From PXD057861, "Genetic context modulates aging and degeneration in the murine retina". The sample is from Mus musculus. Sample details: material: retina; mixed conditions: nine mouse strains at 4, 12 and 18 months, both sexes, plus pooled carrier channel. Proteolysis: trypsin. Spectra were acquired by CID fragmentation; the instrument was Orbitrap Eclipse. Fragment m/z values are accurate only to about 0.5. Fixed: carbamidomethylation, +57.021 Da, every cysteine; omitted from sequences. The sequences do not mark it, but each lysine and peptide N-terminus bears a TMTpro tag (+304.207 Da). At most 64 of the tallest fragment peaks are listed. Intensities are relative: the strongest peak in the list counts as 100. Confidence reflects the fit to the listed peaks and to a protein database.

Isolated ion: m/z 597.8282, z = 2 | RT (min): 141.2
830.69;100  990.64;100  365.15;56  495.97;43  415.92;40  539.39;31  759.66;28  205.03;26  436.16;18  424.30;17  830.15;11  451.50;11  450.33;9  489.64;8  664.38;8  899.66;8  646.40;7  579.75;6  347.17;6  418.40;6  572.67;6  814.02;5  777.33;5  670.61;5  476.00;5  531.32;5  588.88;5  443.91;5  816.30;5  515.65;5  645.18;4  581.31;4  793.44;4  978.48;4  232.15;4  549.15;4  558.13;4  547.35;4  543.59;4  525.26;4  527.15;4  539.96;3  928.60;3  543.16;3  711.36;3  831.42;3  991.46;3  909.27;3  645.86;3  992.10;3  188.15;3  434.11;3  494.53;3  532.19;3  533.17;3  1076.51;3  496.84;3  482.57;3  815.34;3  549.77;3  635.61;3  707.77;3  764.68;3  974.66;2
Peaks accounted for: 205.03 y1; 347.17 y2-H2O; 365.15 y2; 418.40 b1; 436.16 y3; 549.15 y4; 664.38 y5; 759.66 b4; 777.33 y6; 830.69 b5; 990.64 b6; 991.46 b6 isotope
First choice: ILDIACW
Match probability: 0.99
Modified residues: only the fixed ones
Mass error: -1.7 ppm
Explained intensity: 51%
Bonds covered: 6 of 6
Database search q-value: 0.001
Protein: Cathepsin D (Ctsd, P18242)
Position in protein: 112-118
Measured neutral mass: 1193.642 Da